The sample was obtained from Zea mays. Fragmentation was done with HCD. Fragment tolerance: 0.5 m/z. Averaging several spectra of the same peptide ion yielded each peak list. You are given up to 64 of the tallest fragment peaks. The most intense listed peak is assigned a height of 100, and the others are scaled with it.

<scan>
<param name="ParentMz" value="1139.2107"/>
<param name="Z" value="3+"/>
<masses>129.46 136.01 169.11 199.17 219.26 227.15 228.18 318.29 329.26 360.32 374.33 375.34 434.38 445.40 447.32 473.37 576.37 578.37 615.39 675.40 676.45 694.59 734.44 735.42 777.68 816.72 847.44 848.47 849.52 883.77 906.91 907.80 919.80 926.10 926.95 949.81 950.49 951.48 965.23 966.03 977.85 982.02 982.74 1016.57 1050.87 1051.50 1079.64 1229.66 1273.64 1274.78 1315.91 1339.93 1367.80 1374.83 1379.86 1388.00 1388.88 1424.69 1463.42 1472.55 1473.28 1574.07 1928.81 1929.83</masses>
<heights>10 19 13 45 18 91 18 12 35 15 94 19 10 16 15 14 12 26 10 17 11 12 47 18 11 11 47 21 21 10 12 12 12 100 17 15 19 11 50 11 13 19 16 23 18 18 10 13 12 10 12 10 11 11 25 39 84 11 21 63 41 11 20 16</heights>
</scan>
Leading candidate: ILFVPAPGYEEVGDPVEQTTGHETN(deam)GVSGATDK
Estimated confidence: very strong, 99%
Runners-up: none in contention
Residues whose order the peaks leave open: G8-Y9, E10-V12, G13-D14, P15-E17, Q18-T20, G21-H22, T24-N25, G26-V27, S28-G29, A30-K33
Annotated peaks:
136.01 Y immonium
199.17 a2
227.15 b2
374.33 b3
375.34 b3 iso1
434.38 y4
445.40 a4
473.37 b4
578.37 y6
734.44 y8
735.42 y8 iso1
906.91 b17(2+)
926.10 y27(3+)
949.81 y28(3+)
950.49 y10
951.48 y10 iso1
965.23 y19(2+)
982.02 y29(3+)
1050.87 y21(2+)
1079.64 y11
1229.66 y24(2+)
1273.64 y13
1274.78 y13 iso1
1315.91 b12
1339.93 y26(2+)
1388.00 y27(2+)
1463.42 b28(2+) or y29-18(2+)
1472.55 y29(2+)
1928.81 y19
1929.83 y19 iso1